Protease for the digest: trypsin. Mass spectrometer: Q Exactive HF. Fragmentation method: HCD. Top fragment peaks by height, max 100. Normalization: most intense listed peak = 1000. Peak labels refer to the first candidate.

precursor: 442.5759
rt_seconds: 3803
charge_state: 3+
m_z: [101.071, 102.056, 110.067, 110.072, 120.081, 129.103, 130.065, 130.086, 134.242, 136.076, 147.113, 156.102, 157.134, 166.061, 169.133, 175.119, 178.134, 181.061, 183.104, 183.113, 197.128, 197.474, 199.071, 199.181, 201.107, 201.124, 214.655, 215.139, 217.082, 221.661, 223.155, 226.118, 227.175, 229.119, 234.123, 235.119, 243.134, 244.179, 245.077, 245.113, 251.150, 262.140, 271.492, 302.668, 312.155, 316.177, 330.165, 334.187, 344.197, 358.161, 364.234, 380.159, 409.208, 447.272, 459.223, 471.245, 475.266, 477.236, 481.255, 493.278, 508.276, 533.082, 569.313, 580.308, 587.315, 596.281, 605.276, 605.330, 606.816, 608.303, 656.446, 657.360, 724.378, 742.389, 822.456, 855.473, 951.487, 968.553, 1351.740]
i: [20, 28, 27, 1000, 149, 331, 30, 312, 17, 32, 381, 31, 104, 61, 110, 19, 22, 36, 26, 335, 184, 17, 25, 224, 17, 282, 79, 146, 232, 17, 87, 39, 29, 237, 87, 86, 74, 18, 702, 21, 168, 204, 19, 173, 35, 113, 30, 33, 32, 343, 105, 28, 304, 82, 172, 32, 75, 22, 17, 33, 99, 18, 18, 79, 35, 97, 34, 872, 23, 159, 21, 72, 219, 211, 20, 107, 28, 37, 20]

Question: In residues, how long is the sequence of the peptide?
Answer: The peptide has 11 residues.

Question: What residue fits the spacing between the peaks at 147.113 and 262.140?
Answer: Measured gap 115.027 versus residue mass 115.027: a match to aspartate (D).

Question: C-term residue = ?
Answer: The residue is lysine (K).

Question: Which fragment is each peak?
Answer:
- 110.072: imm(H)
- 605.330: y5
- 245.077: int. DE
- 147.113: y1
- 358.161: b3
- 129.103: y1-18
- 130.086: y1-17
- 409.208: y3
- 201.124: a2
- 229.119: b2
- 217.082: int. DE-28
- 199.181: int. LL-28
- 724.378: y6-18
- 742.389: y6
- 262.140: y2
- 197.128: int. PV
- 459.223: int. PVFD
- 251.150: int. LH
- 120.081: imm(F)
- 215.139: int. EL-28
- 169.133: int. PV-28
- 855.473: y7
- 364.234: int. LLH
- 508.276: y4
- 223.155: int. LH-28
- 235.119: int. HP
- 447.272: int. LHPV
- 243.134: int. EL
- 968.553: y8
- 587.315: y5-18
- 493.278: int. ELLH
- 334.187: int. HPV
- 344.197: int. PVF
- 471.245: b4
- 330.165: a3
- 227.175: int. LL
- 102.056: imm(E)
- 606.816: y10^2
- 245.113: y2-17
- 481.255: int. HPVF

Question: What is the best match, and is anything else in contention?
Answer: {"LDELLHPVFDK": 0.99}

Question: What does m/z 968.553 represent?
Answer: The identity of the m/z 968.553 peak is y8: the last 8 residues (LLHPVFDK), charge 1+.